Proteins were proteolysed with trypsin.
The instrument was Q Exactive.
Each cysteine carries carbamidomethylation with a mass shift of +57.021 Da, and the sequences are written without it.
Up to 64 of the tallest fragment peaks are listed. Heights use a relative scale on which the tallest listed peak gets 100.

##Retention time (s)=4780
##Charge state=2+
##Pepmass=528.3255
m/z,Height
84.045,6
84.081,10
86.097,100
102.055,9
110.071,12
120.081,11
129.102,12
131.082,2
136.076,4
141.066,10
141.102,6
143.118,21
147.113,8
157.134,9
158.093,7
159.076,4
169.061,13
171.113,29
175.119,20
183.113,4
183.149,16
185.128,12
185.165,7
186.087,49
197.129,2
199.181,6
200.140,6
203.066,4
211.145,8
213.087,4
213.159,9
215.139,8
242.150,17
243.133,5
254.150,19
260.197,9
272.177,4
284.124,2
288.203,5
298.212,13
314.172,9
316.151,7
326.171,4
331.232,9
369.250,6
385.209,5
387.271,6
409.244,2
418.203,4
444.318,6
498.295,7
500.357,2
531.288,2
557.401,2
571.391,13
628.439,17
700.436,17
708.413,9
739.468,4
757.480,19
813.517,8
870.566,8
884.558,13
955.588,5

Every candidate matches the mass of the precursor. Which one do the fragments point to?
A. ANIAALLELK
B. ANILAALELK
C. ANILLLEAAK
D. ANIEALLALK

D - ANIEALLALK. Compare the matched b and y ions: 5 for A, 5 for B, 4 for C and 9 for D.

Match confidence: secure, 99%
Interpreted peaks: 147.113 y1 +K; 260.197 y2 +L; 331.232 y3 +A; 444.318 y4 +L; 557.401 y5 +L; 628.439 y6 +A; 757.480 y7 +E; 870.566 y8 +I; 186.087 b2 +AN; 129.102 y1-H2O; 739.468 y7-H2O; 169.061 b2-NH3; 158.093 a2; 298.212 int. ALL; 314.172 int. IEA; 369.250 int. ALLA; 84.045 E-H2O immonium; 84.081 K-NH3 immonium; 86.097 L/I immonium; 102.055 E immonium